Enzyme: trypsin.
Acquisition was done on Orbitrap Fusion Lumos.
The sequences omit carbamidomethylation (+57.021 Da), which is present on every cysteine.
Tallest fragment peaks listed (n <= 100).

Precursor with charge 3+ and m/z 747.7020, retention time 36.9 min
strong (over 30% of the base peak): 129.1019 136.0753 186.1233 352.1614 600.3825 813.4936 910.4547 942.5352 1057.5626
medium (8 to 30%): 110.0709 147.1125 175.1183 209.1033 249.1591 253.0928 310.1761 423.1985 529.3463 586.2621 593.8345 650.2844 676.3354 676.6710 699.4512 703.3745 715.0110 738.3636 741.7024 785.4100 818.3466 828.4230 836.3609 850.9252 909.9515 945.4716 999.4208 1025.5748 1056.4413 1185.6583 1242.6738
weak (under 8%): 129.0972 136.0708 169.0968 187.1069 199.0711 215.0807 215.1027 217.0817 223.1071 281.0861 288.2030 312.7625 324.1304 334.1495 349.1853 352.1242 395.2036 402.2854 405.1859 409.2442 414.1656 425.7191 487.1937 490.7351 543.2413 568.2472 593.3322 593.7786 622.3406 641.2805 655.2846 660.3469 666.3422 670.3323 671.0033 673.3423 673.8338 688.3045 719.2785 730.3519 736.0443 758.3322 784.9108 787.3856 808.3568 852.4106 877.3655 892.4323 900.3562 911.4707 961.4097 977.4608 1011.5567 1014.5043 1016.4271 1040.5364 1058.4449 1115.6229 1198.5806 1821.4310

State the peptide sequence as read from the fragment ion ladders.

A neutral mass of 2240.084 Da follows from the precursor at m/z 747.7020 with charge 3+.

Take water plus a proton (19.018) as the start and read the y series from the C-terminus:
y1 175.1183: +156.1005 = R
y2 288.2030: +113.0847 = L/I
y4 529.3463: +241.1433 = possibly L/I + Q (order not shown)
y5 600.3825: +71.0362 = A
y6 699.4512: +99.0687 = V
y7 813.4936: +114.0424 = N
y8 942.5352: +129.0416 = E
y9 1057.5626: +115.0274 = a gap consistent with D
y10 1185.6583: +128.0957 = K
y11 1242.6738: +57.0155 = G
Subtracting the last y ion from MH+: 998.42 = unidentified residues

b ions, from the N-terminus, starting at a proton (1.007):
b2 215.1027: +214.0954 = possibly D + V (order not shown)
b3 352.1614: +137.0587 = H
b4 423.1985: +71.0371 = A
b5 586.2621: +163.0636 = Y
b7 836.3609: +250.0988 = possibly S + Y (order not shown)
b8 999.4208: +163.0599 = Y
b9 1056.4413: +57.0205 = G

Combined: <214.0954>HAY<250.0988>YGK<115.0274>ENVA<241.1433>LR. These steps give only the mass of each gap. Each L may be isoleucine.

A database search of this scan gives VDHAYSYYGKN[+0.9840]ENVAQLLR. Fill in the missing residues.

214.0954: VD, 214.095 by calculation
250.0988: SY, 250.095 by calculation
115.0274: N[+0.9840], 115.027 by calculation
241.1433: QL, 241.143 by calculation
The whole peptide comes to 2240.086 Da, against 2240.084 measured.

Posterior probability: 0.99
Fragment annotation: 1057.56 = y9, 136.08 = immonium Y, 942.54 = y8, 352.16 = b3, 600.38 = y5, 813.49 = y7, 186.12 = GK internal, 910.45 = y15 2+ isotope, 110.07 = immonium H, 945.47 = y16 2+, 423.20 = b4, 909.95 = y15 2+, 703.37 = y12 2+, 1242.67 = y11, 828.42 = y14 2+, 676.67 = y17 3+ isotope, 818.35 = b7-H2O, 586.26 = b5, 699.45 = y6, 1056.44 = b9, 175.12 = y1, 836.36 = b7, 741.70 = parent-H2O 3+, 253.09 = DH internal, 529.35 = y4, 209.10 = HA internal, 650.28 = b11 2+, 676.34 = y17 3+, 999.42 = b8, 1185.66 = y10, 785.41 = y13 2+ isotope, 324.13 = DHA internal, 288.20 = y2, 334.15 = b3-H2O, 808.36 = a7, 215.10 = b2, 655.28 = b6-H2O, 977.46 = b17 2+, 784.91 = y13 2+, 593.33 = y10 2+, 405.19 = b4-H2O, 641.28 = b11-H2O 2+, 1040.54 = y9-NH3, 414.17 = YSY internal, 568.25 = b5-H2O, 187.11 = a2, 395.20 = a4, 487.19 = DHAY internal, 349.19 = YGK internal